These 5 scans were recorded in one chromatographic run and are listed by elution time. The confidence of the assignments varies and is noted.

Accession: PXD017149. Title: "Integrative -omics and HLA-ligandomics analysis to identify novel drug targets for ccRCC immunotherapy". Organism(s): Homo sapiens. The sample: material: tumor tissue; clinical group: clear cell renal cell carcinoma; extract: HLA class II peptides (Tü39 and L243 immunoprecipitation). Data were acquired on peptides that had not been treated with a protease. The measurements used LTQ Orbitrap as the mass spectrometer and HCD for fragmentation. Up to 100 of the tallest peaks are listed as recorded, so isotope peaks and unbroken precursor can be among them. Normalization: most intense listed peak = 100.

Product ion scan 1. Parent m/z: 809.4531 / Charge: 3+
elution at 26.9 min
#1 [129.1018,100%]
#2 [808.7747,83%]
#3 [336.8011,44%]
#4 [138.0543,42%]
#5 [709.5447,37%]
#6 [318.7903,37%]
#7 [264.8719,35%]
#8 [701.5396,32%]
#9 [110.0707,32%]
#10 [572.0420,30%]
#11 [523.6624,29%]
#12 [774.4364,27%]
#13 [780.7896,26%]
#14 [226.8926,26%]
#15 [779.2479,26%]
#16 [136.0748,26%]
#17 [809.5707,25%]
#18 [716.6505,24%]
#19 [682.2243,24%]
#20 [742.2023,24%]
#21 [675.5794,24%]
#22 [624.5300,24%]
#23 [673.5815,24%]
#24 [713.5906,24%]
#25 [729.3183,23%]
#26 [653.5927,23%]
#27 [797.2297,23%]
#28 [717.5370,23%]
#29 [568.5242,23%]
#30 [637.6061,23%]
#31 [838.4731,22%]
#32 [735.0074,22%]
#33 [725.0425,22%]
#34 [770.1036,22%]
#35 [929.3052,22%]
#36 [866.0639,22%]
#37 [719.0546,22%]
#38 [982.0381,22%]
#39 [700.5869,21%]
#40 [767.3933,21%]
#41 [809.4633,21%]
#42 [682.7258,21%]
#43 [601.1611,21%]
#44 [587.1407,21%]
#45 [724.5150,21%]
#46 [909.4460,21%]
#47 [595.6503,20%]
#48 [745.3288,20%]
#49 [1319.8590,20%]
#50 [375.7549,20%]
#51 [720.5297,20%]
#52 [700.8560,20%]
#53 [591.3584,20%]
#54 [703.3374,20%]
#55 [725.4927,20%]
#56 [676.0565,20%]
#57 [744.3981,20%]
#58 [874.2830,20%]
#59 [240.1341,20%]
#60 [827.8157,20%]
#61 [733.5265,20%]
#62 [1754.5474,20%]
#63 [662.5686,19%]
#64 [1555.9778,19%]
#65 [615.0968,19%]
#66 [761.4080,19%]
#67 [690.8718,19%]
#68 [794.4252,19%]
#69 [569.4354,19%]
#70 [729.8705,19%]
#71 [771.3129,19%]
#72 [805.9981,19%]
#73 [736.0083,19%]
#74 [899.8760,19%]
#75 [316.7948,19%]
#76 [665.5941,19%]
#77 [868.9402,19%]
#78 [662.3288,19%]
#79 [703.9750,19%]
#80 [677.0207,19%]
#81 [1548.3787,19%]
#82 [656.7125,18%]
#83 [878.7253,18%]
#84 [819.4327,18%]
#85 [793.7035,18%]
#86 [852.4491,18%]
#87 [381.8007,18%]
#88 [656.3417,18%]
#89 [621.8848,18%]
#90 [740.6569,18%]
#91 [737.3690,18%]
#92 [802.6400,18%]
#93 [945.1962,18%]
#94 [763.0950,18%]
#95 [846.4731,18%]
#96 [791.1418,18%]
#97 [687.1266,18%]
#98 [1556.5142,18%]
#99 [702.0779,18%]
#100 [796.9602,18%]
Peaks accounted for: no ion series assigned
Call: no confident match
Neutral mass: 2425.337 Da

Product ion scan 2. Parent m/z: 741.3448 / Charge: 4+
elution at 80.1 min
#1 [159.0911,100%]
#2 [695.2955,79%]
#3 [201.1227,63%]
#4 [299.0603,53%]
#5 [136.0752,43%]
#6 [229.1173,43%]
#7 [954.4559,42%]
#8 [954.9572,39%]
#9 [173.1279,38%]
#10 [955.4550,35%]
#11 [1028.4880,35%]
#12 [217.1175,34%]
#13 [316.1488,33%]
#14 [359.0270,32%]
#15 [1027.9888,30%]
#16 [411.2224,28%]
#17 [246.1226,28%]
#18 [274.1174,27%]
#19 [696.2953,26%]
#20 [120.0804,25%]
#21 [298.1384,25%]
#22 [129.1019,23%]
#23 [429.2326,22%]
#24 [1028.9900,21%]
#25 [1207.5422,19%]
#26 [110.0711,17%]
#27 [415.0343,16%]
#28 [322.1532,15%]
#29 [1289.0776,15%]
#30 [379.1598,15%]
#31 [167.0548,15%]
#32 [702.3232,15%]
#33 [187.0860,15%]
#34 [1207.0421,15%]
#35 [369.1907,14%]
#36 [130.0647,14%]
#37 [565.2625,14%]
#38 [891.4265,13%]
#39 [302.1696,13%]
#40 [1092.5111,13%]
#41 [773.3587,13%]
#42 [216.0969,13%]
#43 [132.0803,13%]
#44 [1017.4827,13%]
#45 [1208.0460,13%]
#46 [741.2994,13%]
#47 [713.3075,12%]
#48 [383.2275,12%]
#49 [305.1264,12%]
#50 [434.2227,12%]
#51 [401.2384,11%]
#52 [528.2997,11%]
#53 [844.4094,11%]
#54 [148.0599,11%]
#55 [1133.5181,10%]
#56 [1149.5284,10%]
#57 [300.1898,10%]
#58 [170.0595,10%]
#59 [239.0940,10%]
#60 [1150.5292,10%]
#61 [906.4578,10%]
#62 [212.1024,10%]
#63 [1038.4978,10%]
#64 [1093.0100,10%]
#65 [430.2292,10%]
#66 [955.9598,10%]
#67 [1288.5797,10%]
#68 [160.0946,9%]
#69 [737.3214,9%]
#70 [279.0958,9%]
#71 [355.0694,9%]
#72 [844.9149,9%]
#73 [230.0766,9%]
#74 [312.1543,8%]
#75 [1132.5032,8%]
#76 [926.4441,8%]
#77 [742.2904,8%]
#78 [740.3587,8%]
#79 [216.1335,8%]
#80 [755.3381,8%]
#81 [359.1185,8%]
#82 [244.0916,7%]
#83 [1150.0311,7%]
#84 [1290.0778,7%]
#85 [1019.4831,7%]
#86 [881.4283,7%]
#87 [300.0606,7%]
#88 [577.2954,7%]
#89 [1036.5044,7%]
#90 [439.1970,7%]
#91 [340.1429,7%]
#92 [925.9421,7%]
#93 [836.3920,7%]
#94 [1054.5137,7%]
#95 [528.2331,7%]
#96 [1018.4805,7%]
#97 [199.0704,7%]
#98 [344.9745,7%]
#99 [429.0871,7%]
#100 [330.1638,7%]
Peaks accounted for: no ion series assigned
Call: no peptide assigned
Neutral mass: 2961.350 Da

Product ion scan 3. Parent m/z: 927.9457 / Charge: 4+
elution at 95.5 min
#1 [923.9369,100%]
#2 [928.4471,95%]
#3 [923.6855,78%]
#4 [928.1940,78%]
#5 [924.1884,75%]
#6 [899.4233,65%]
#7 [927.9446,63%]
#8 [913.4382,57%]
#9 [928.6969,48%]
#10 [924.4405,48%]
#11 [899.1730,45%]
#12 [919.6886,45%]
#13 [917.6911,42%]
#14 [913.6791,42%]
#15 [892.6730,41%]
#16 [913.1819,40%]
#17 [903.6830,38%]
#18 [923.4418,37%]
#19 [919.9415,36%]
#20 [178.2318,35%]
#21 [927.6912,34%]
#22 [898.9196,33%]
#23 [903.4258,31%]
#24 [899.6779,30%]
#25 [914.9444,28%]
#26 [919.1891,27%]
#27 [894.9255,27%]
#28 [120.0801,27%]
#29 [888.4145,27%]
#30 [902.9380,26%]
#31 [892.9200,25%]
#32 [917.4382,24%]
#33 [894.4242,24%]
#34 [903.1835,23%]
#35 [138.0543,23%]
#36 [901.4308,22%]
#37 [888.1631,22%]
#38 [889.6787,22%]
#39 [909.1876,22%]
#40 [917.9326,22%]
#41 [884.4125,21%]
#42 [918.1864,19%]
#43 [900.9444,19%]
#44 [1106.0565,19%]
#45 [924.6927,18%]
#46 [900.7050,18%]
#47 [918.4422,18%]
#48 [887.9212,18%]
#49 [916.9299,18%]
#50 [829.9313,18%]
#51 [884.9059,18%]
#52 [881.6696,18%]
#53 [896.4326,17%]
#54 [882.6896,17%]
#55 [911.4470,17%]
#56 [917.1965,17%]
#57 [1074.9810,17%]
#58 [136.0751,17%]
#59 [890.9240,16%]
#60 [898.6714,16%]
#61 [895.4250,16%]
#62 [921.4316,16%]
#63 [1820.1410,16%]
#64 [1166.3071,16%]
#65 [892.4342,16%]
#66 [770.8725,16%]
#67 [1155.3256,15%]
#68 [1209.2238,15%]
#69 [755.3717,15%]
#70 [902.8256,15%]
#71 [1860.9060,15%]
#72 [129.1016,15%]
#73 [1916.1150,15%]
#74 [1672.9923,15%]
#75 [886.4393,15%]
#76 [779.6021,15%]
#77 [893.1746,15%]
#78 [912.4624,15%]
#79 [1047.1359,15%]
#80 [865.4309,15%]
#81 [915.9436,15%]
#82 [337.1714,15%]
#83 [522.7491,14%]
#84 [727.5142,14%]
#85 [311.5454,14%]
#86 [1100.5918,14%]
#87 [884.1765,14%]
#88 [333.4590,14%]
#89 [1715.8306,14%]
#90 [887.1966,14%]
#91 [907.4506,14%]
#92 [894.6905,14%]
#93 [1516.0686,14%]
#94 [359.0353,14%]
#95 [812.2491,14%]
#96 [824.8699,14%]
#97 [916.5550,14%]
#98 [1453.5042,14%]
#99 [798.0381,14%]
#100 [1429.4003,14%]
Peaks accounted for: no ion series assigned
Call: no confident match
Neutral mass: 3707.754 Da

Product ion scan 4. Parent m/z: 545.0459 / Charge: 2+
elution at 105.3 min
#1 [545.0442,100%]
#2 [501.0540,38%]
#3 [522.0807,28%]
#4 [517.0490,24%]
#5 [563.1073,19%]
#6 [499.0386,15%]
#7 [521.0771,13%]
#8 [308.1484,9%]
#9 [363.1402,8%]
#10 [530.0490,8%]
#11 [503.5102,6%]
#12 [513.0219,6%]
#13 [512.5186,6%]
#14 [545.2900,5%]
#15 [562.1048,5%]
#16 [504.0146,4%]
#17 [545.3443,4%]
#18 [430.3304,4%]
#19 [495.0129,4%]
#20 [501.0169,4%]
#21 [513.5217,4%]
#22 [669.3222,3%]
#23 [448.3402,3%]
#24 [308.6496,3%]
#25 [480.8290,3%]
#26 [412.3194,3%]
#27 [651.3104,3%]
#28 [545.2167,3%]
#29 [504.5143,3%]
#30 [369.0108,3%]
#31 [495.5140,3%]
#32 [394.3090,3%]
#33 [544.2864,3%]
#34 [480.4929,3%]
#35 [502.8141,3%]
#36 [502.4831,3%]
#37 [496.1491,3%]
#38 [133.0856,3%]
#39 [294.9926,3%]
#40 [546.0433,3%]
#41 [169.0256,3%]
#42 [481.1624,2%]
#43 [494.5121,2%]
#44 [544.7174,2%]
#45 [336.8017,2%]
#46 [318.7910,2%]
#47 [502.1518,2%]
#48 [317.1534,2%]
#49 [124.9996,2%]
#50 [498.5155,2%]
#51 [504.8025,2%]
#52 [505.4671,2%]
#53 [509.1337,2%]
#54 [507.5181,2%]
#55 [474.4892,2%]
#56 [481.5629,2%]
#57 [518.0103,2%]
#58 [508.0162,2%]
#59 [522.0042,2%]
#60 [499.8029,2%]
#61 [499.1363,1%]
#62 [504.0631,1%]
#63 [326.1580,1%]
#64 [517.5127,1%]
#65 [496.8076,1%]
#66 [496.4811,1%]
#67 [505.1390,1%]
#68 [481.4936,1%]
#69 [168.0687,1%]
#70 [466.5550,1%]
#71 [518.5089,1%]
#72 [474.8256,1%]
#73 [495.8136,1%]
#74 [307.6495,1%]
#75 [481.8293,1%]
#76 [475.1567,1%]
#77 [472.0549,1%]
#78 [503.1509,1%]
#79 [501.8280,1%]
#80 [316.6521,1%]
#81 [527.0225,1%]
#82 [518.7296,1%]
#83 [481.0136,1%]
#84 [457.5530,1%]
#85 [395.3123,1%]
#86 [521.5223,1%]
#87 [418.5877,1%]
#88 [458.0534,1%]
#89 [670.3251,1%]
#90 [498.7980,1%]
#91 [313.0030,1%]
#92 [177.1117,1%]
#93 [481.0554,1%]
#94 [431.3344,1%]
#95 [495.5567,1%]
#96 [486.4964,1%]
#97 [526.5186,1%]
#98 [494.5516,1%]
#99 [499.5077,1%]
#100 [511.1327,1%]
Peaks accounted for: no ion series assigned
Call: no reliable match
Neutral mass: 1088.077 Da

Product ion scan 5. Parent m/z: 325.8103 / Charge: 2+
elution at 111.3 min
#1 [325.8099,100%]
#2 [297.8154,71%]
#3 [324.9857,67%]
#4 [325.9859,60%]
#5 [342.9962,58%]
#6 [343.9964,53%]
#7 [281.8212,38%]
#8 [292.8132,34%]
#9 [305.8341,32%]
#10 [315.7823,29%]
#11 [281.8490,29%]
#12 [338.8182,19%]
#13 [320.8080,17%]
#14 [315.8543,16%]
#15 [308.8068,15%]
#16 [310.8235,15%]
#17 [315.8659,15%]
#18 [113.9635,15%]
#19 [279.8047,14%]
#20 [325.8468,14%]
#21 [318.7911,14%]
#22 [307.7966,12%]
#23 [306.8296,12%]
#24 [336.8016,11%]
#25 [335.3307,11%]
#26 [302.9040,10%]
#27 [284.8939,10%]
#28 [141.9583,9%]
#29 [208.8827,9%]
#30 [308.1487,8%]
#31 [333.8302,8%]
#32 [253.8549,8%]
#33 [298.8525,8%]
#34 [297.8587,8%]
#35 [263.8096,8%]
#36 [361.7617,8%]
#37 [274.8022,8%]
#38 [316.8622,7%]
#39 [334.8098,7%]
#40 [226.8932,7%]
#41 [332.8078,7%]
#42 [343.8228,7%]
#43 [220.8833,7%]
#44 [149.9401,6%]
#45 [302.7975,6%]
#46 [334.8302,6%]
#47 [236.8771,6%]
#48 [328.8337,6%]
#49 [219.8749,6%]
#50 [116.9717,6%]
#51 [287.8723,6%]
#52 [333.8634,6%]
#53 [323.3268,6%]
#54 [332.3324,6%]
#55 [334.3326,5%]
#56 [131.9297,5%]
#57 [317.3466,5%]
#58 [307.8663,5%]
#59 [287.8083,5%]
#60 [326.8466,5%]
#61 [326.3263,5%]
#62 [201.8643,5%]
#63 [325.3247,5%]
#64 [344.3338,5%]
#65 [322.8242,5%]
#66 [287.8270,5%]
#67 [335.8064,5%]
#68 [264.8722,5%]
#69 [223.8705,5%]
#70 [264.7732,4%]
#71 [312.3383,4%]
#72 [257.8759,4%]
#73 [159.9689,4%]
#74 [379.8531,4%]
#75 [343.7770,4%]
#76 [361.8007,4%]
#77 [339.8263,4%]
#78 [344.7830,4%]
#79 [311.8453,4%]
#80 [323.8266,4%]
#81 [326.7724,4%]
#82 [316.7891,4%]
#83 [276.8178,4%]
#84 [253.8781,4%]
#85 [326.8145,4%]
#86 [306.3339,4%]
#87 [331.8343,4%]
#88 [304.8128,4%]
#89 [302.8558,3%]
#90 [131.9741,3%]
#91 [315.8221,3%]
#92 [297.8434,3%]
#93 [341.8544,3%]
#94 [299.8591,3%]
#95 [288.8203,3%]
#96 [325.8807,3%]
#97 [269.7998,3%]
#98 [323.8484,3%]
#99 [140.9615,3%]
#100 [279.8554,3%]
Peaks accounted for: no ion series assigned
Call: no confident match
Neutral mass: 649.606 Da